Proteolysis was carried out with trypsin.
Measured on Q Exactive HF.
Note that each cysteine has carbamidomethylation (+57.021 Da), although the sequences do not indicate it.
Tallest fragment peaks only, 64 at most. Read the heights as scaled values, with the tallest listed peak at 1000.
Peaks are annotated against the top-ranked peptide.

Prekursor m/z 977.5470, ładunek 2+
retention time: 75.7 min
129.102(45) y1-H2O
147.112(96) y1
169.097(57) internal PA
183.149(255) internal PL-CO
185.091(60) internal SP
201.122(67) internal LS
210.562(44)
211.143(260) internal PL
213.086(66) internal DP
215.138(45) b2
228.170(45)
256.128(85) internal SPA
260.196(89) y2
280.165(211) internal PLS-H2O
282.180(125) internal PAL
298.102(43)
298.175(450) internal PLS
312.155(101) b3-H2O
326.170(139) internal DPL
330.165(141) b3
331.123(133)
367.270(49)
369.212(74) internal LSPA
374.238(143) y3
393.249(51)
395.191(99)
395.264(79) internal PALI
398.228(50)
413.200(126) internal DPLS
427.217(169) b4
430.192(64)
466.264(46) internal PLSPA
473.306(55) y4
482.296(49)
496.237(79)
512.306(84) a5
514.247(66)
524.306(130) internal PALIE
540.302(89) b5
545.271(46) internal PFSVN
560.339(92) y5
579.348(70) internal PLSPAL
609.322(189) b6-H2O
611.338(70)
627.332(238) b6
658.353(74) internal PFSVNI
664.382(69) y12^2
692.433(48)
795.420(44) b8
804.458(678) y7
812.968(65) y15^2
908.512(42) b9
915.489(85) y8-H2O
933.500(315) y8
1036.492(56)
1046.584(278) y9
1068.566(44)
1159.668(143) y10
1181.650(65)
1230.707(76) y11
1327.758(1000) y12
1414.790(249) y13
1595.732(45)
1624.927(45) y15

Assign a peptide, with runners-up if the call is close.
1) ITDPLSPALIEPFSVNIK (confident, 99%)

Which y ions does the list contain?
y1, y2, y3, y4, y5, y7, y8, y9, y10, y11, y12, y13 and y15.